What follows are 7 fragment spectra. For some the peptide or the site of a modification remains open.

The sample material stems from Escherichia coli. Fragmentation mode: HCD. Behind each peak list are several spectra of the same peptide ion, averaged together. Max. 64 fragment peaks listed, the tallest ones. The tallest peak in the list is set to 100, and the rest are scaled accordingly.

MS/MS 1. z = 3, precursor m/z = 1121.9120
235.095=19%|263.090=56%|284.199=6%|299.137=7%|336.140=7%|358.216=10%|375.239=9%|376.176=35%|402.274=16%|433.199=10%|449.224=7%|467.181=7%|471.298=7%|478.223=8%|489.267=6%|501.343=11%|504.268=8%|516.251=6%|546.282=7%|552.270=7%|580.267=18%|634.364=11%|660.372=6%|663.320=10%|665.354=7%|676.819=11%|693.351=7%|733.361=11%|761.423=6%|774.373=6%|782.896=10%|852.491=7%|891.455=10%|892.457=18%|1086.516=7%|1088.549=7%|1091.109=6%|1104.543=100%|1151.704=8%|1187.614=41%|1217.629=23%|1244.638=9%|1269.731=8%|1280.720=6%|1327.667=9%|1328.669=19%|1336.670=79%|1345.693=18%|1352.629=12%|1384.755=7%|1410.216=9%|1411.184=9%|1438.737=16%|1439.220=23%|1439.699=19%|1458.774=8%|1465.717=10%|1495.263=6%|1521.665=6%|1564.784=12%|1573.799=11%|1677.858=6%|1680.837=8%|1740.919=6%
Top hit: AALEMFKPGEYDLVLLDIQLPDMTGLDISR, 0.99
Bond coverage: 15 of 29
What each peak is:
  375.24 y3
  504.27 internal-MFKP
  516.25 b5
  660.37 y6
  663.32 b6
  676.82 b12(2+)
  733.36 b13(2+)
  761.42 y7
  782.90 b14(2+)
  892.46 y8
  1104.54 y10
  1217.63 y11
  1327.67 y12-18
  1328.67 y12-17
  1345.69 y12
  1352.63 b12
  1458.77 y13
  1465.72 b13
  1495.26 b27(2+)
  1564.78 b14
  1573.80 y14
  1677.86 b15

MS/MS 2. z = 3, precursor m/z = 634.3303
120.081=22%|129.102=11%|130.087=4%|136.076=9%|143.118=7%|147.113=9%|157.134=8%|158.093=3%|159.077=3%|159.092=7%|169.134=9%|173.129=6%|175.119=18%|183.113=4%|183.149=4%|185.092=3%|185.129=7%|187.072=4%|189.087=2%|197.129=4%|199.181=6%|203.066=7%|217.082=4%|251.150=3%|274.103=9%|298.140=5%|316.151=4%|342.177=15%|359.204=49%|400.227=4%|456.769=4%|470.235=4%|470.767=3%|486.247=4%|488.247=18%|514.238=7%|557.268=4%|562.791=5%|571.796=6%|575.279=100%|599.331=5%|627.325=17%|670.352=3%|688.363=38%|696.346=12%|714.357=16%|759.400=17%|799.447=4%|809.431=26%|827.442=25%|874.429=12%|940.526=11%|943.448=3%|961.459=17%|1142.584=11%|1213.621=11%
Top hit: AGFTHISILSDALSEPSR, 0.99
Bond coverage: 12 of 17
What each peak is:
  120.08 Imm-F
  157.13 internal-AL-28
  158.09 y1-17
  159.08 internal-DA-28
  175.12 y1
  185.09 internal-PS
  185.13 internal-AL
  187.07 internal-DA
  189.09 internal-SE-28
  203.07 internal-SD
  217.08 internal-SE
  251.15 internal-HI
  274.10 internal-SDA
  298.14 internal-LSD-18
  316.15 internal-LSD
  342.18 y3-17
  359.20 y3
  470.24 y4-18
  470.77 b9(2+)
  486.25 a5
  488.25 y4
  514.24 b5
  557.27 y5-18
  562.79 b11-18(2+)
  571.80 b11(2+)
  575.28 y5
  599.33 a6
  627.33 b6
  670.35 y6-18
  688.36 y6
  696.35 b7-18
  714.36 b7
  759.40 y7
  799.45 a8
  809.43 b8-18
  827.44 b8
  874.43 y8
  940.53 b9
  943.45 y9-18
  961.46 y9
  1142.58 b11
  1213.62 b12

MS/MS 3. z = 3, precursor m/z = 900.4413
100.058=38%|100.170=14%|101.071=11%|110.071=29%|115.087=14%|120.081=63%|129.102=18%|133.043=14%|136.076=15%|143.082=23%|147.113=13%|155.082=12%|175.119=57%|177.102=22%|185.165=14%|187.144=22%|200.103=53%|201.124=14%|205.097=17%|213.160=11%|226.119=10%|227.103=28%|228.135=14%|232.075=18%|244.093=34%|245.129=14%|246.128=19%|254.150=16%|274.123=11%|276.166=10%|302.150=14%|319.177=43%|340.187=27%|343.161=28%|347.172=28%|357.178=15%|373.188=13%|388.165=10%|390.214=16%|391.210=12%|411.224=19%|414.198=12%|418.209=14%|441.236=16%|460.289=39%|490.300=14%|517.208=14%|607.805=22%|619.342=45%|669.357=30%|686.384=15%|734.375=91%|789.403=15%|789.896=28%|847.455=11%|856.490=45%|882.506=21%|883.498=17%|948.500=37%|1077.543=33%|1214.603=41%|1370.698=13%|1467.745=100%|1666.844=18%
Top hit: AAGFAC(cam)LNEVAQPGVHETLDELTTR, 0.99
Bond coverage: 16 of 24
What each peak is:
  101.07 Imm-Q
  110.07 Imm-H
  115.09 a2
  120.08 Imm-F
  133.04 Imm-C(cam)
  143.08 b2
  155.08 internal-PG
  175.12 y1
  177.10 internal-GF-28
  200.10 b3
  205.10 internal-GF
  226.12 internal-QP
  228.14 internal-LN
  232.08 internal-AC(cam)
  244.09 internal-NE
  246.13 internal-C(cam)L-28
  254.15 internal-PGV
  274.12 internal-C(cam)L
  276.17 y2
  319.18 a4
  343.16 internal-NEV
  347.17 b4
  357.18 internal-LNE
  388.17 internal-C(cam)LN
  390.21 a5
  391.21 internal-PGVH
  414.20 internal-NEVA
  418.21 b5
  490.30 y4
  517.21 internal-C(cam)LNE
  607.81 y10(2+)
  619.34 y5
  734.38 y6
  789.40 y14-18(2+)
  789.90 y14-17(2+)
  847.46 y7
  948.50 y8
  1077.54 y9
  1214.60 y10
  1370.70 y12
  1467.75 y13
  1666.84 y15

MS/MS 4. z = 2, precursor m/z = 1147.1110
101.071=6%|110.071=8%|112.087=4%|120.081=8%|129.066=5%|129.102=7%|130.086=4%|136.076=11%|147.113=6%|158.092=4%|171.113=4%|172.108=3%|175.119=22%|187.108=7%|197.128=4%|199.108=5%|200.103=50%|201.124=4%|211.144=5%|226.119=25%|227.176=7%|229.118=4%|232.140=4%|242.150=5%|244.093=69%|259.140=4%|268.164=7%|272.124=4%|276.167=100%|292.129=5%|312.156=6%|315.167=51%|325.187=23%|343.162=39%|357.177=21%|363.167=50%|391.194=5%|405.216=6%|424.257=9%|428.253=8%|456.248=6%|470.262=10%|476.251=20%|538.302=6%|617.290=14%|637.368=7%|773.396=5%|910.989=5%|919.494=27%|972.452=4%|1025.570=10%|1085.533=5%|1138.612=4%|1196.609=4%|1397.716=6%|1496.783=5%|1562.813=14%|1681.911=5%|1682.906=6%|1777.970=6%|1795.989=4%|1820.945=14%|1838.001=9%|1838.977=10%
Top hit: AGDVIPQVVNVVLSERPEDTR, 0.90
Bond coverage: 9 of 20
What each peak is:
  101.07 a2
  112.09 Imm-R-17
  129.07 b2
  158.09 y1-17
  175.12 y1
  201.12 internal-LS
  211.14 internal-IP
  226.12 internal-PQ
  244.09 b3
  259.14 y2-17
  272.12 internal-GDV
  276.17 y2
  315.17 a4
  325.19 internal-PQV
  343.16 b4
  391.19 y3
  424.26 internal-PQVV
  428.25 a5
  456.25 b5
  538.30 internal-PQVVN
  617.29 y5
  637.37 internal-PQVVNV
  773.40 y6
  919.49 y16(2+)
  1025.57 y18(2+)
  1085.53 y9-17
  1397.72 y12-17
  1496.78 y13-17
  1820.95 y16-17

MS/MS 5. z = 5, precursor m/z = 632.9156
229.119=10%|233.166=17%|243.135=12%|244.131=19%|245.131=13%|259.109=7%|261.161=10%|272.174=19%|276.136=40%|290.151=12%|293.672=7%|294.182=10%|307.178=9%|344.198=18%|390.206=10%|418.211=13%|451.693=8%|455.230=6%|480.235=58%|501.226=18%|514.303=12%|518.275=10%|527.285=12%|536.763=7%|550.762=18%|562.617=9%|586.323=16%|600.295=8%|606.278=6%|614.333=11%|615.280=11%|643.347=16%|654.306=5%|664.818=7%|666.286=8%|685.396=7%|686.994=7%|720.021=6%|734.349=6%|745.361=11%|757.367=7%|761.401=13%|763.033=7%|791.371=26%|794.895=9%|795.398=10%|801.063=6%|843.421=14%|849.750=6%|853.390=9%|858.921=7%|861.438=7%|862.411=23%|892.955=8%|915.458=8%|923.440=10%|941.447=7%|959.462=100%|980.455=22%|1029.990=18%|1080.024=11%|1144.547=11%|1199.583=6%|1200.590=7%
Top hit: AAFQPVFLEVVDESYRHNVPAGSESHFK, 0.99
Bond coverage: 14 of 27
What each peak is:
  229.12 internal-EV
  233.17 internal-FL-28
  243.14 internal-LE
  261.16 internal-FL
  276.14 internal-FQ
  290.15 b3
  294.18 y2
  344.20 internal-PVF
  390.21 internal-FLE
  418.21 b4
  480.24 y9(2+)
  518.28 y4
  586.32 internal-PVFLE
  614.33 b6
  685.40 internal-PVFLEV
  686.99 y18(3+)
  720.02 y19(3+)
  734.35 y6
  761.40 b7
  763.03 y20(3+)
  791.37 y7
  849.75 y22(3+)
  862.41 y8
  941.45 y9-18
  959.46 y9
  980.46 y17(2+)
  1029.99 y18(2+)
  1200.59 y21(2+)

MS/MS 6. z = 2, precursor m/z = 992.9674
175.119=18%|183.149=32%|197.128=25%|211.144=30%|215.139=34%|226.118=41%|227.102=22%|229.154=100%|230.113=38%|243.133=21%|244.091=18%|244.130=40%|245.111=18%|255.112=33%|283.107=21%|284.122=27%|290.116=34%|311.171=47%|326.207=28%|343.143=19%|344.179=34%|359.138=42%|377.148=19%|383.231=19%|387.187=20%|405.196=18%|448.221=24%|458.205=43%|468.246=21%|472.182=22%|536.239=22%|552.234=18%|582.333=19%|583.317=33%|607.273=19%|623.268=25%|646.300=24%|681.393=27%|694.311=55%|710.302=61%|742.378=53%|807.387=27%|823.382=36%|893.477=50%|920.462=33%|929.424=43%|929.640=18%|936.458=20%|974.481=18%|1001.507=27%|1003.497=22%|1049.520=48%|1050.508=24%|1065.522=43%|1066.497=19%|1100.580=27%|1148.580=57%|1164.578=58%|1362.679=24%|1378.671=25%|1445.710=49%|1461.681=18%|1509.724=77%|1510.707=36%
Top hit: AAM(ox)SVMDVVELISAM(ox)EEK, 0.75 / AAM(ox)SVM(ox)DVVELISAMEEK, 0.25
Same sequence; the site is what is uncertain.
What each peak is for the first candidate:
  226.12 b3-64
  290.12 b3
  359.14 b4-18
  377.15 b4
  387.19 y3-18
  405.20 y3
  458.21 b5-18
  552.23 y4
  623.27 y5
  646.30 y6-64
  710.30 y6
  823.38 y7
  936.46 y8
  1001.51 y9-64
  1065.52 y9
  1100.58 y10-64
  1164.58 y10
  1362.68 b13
  1378.67 y12
  1445.71 y13-64
  1509.72 y13
  1510.71 y13 M+1

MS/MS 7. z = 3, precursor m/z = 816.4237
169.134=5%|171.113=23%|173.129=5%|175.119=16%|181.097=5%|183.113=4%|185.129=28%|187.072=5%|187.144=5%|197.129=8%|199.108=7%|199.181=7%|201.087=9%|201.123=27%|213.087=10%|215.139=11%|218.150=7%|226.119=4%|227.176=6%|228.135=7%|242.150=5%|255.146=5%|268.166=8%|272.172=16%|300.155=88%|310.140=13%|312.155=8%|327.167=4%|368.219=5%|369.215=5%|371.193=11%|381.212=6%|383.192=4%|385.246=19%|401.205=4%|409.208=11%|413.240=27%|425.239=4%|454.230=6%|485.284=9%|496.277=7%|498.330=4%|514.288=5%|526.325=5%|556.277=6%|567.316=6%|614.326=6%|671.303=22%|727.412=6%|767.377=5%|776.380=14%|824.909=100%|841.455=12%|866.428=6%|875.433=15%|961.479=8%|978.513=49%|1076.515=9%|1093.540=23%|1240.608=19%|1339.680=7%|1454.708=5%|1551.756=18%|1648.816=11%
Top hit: ALDILTATPPDVFN(deam)HNLENVPR, 0.99
Bond coverage: 18 of 21
What each peak is:
  169.13 internal-VP-28
  171.11 internal-TP-28
  175.12 y1
  181.10 internal-TP-18
  185.13 b2
  187.14 internal-LT-28
  197.13 internal-VP
  199.11 internal-TP
  199.18 internal-IL-28
  213.09 internal-PD
  215.14 internal-LT
  227.18 internal-IL
  228.14 internal-NL
  255.15 y2-17
  272.17 y2
  300.16 b3
  310.14 internal-PPD
  312.16 internal-PDV
  371.19 internal-TATP
  385.25 a4
  409.21 internal-PPDV
  413.24 b4
  485.28 y4
  498.33 a5
  526.33 b5
  556.28 internal-PPDVF
  614.33 y5
  671.30 internal-PPDVFN(deam)
  727.41 y6
  767.38 y13-18(2+)
  776.38 y13(2+)
  824.91 y14(2+)
  841.46 y7
  866.43 y15-18(2+)
  875.43 y15(2+)
  961.48 y17(2+)
  978.51 y8
  1076.52 y9-17
  1093.54 y9
  1240.61 y10
  1339.68 y11
  1454.71 y12
  1551.76 y13
  1648.82 y14